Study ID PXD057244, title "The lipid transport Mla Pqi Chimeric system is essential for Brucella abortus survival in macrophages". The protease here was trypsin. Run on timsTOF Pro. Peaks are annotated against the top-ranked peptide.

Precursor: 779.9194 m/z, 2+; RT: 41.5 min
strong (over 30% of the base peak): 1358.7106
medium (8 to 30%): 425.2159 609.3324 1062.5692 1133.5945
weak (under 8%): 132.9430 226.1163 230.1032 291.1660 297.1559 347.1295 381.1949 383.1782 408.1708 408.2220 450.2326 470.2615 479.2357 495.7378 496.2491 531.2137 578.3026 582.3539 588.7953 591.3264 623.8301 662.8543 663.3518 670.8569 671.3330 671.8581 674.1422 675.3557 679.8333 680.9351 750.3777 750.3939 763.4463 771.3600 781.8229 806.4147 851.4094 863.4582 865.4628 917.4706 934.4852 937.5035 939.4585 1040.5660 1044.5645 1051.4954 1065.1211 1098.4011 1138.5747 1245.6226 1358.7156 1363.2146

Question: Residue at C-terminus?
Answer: That is lysine (K).

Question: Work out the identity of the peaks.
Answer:
| m/z | ion |
|---|---|
| 291.1660 | y3 +SGK |
| 663.3518 | y6 +QML |
| 750.3777 | y7 +S |
| 863.4582 | y8 +L |
| 934.4852 | y9 +A |
| 1062.5692 | y10 +Q |
| 1133.5945 | y11 +A |
| 1358.7106 | y13 +PQ |
| 917.4706 | y9-NH3 |
| 1044.5645 | y10-H2O |
| 670.8569 | y13-H2O 2+ |
| 671.3330 | y13-NH3 2+ |
| 408.2220 | b4-H2O |
| 1138.5747 | b11-NH3 |
| 226.1163 | internal PQ |
| 297.1559 | internal PQA |
| 425.2159 | internal PQAQ |
| 496.2491 | internal PQAQA |
| 609.3324 | internal PQAQAL |

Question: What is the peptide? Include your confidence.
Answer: TVPQAQALSQMLSGK
Confidence in the match: confident, 99%

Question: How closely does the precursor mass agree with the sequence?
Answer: The calculated m/z is 779.9165, so the error is +3.7 ppm.

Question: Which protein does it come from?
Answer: Adenylate kinase (adk, Q57CS9), residues 89 to 103.

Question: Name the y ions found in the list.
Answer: y3, y6, y7, y8, y9, y10, y11 and y13.